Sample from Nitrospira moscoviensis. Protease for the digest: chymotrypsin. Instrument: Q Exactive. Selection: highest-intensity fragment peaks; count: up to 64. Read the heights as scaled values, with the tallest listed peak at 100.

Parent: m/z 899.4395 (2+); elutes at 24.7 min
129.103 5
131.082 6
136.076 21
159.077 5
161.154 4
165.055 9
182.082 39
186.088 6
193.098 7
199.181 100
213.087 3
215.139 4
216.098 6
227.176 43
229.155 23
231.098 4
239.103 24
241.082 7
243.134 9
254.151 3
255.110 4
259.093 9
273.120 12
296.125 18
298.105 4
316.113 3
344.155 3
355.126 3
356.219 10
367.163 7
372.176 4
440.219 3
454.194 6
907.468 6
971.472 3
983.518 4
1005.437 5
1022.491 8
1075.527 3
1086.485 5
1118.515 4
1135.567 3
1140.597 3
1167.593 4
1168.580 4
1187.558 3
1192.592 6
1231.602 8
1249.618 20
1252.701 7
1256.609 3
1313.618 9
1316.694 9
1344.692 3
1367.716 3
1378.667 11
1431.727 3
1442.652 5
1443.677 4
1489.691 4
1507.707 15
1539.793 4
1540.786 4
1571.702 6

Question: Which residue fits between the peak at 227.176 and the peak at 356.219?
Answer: Gap of 129.043 observed, consistent with residue mass 129.043 for glutamate (E).

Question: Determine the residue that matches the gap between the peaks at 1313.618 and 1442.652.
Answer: The gap equals 129.034 and corresponds to glutamate (E), which has a residue mass of 129.043.

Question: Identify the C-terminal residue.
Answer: Tyrosine, i.e. Y.

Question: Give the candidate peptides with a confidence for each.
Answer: LIEEGGIDRTM(ox)ISAGGY
Estimated confidence: 0.99
Alternative assignments: none found

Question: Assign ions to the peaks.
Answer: a2 199.181; b2 227.176; y1 182.082; y2 239.103; imm(Y) 136.076; y13-CH4SO 1249.618; y3 296.125; y15-CH4SO 1507.707; internal SAGG 273.120; y14-CH4SO 1378.667; b3 356.219; a12 1316.694; internal IE 243.134; internal EE 259.093; y13 1313.618; y10-CH4SO 1022.491; b11 1231.602; y4 367.163; internal EE-H2O 241.082; internal AGG 186.088; y12-CH4SO 1192.592; y5 454.194; y9-CH4SO 907.468; y15 1571.702; internal SAG 216.098; internal SA-CO 131.082; internal SA 159.077; y10 1086.485; y14 1442.652; internal IEE 372.176; internal EE-CO 231.098; internal IE-CO 215.139; b9 983.518; internal EEG-H2O 298.105; b13-CH4SO 1367.716; internal EEG 316.113; y9 971.472; b12 1344.692; b13 1431.727